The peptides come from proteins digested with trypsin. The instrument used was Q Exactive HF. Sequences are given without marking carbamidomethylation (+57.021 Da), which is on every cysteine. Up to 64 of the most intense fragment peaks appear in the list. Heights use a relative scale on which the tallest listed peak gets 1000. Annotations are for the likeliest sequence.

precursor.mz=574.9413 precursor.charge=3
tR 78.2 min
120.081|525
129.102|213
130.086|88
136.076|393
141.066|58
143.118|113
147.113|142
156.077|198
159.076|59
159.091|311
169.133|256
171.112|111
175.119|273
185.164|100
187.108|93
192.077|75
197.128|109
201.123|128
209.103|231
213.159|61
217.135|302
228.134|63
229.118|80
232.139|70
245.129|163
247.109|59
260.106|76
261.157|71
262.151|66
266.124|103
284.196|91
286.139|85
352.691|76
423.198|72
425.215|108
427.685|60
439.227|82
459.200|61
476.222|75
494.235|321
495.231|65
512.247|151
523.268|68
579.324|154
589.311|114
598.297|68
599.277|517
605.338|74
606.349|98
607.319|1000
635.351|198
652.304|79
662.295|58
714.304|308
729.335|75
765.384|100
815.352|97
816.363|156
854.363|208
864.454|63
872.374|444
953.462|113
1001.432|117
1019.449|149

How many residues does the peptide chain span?
16 residues.

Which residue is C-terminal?
R (arginine).

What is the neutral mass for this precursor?
Evaluating 3 × (m/z − 1.00728) gives 1721.802 Da.

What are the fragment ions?
m/z 120.081: imm(F)
m/z 136.076: imm(Y)
m/z 141.066: internal GT-H2O
m/z 143.118: internal GI-CO
m/z 159.076: internal GT
m/z 171.112: internal GI
m/z 175.119: y(1)
m/z 201.123: internal ID-CO
m/z 209.103: b(2)
m/z 217.135: internal PF-CO
m/z 229.118: internal ID
m/z 245.129: internal PF
m/z 262.151: y(2)
m/z 266.124: b(3)
m/z 286.139: internal GID
m/z 352.691: b(7)(2+)
m/z 423.198: internal HGID
m/z 425.215: y(3)
m/z 427.685: y(8)-H2O(2+)
m/z 476.222: b(5)-H2O
m/z 494.235: b(5)
m/z 512.247: y(4)
m/z 579.324: a(6)
m/z 589.311: b(6)-H2O
m/z 599.277: y(5)
m/z 607.319: b(6)
m/z 714.304: y(6)
m/z 815.352: y(7)
m/z 854.363: y(8)-H2O
m/z 872.374: y(8)
m/z 1001.432: y(9)-H2O
m/z 1019.449: y(9)

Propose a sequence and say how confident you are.
AHGIDLPFGTDSSYSR [almost certain]

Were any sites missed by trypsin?
There are none.

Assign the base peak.
The ion at m/z 607.319 is b(6), corresponding to the first 6 residues (AHGIDL), charge 1+.

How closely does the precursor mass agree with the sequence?
m/z calculated: 574.9409. Resulting error: +0.7 ppm.